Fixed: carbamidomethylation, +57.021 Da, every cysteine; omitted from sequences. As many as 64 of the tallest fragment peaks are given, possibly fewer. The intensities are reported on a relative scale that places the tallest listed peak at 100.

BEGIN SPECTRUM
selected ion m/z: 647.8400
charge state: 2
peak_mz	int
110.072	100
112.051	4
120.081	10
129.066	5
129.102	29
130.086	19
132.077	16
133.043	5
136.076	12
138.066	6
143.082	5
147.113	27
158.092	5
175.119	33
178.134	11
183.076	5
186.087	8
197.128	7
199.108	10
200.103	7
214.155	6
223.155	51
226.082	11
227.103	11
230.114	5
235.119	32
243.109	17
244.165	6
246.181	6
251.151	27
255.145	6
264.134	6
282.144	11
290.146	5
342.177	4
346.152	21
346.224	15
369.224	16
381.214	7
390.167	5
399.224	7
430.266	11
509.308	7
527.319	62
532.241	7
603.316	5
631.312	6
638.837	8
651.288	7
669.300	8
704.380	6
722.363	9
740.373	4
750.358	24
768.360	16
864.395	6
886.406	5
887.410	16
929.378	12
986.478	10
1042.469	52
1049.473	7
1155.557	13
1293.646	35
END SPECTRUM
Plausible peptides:
1. HPEYAAVPPSVK | very high
Mods: none
Formula: C60H91N15O17
Precursor mass error: -4.9 ppm
Cleavages seen: 6 of 11
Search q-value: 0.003
Measured neutral mass: 1293.665 Da
Stretches of unproven order: H1-P2, E3-A6, P9-S10
Ions assigned: 147.113 -> y(1)+ | 246.181 -> y(2)+ | 430.266 -> y(4)+ | 527.319 -> y(5)+ | 235.119 -> b(2)+ | 669.300 -> b(6)+ | 129.102 -> y(1)-H2O+ | 130.086 -> y(1)-NH3+ | 509.308 -> y(5)-H2O+ | 346.152 -> b(3)-H2O+ | 651.288 -> b(6)-H2O+ | 750.358 -> b(7)-H2O+ | 638.837 -> prec-H2O++ | 264.134 -> int PPS-H2O | 282.144 -> int PPS | 381.214 -> int VPPS | 390.167 -> int PEY | 532.241 -> int PEYAA | 631.312 -> int PEYAAV | 110.072 -> H immonium | 136.076 -> Y immonium

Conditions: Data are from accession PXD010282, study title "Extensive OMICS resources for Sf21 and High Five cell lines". The study's record names Spodoptera frugiperda and Trichoplusia ni. Sample details: strain: Sf21; material: cells; extract: tryptic peptides, high pH reversed-phase prefractionated; method: MaxQuant Andromeda peak list, HCD FTMS. Enzyme: trypsin. Multiply charged fragments may be listed at their singly charged m/z, since the data were charge-deconvoluted.